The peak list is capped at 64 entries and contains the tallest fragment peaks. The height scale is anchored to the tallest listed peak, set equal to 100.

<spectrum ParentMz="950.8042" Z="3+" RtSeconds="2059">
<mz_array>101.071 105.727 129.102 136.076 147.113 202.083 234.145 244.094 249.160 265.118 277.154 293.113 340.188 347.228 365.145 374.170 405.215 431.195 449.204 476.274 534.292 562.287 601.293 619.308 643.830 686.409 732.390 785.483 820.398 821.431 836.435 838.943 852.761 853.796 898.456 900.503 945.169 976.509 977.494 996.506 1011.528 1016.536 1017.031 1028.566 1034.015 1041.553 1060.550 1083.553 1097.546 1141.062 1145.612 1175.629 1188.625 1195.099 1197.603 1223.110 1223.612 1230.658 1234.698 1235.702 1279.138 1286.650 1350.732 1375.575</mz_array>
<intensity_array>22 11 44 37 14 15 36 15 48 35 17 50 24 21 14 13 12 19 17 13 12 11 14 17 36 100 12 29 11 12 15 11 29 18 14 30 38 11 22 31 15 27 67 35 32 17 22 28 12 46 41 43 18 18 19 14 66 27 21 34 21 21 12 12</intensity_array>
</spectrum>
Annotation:
mz,ion
101.071,Imm-Q
129.102,y(1)-H2O
147.113,y(1)
977.494,y(9)
1097.546,y(20)^2+
1141.062,y(21)^2+
1188.625,y(11)-H2O
1197.603,y(22)^2+
Likeliest peptide: GGVNEISTNAIAEQMETKPSSVTDMIK, 0.60
Likely also present: EYVGLGIKPAKADGNYFQDVPLEISK, charge 3, m/z 951.17; its peaks: y(2) 234.145, b(2) 293.113, y(3) 347.228, b(4) 449.204, y(4) 476.274, b(5) 562.287, b(6) 619.308, y(6) 686.409, y(7) 785.483, y(8) 900.503, y(9) 1028.566, y(10) 1175.629

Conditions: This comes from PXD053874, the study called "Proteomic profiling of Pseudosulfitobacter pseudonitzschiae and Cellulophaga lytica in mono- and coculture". Species in the dataset: Cellulophaga lytica and Pseudosulfitobacter pseudonitzschiae. Sample conditions: material: cells from agar colonies; medium: RMAR agar (1.2% agar). The enzyme used for digestion was trypsin. Data were collected with HCD fragmentation on Orbitrap Exploris 480.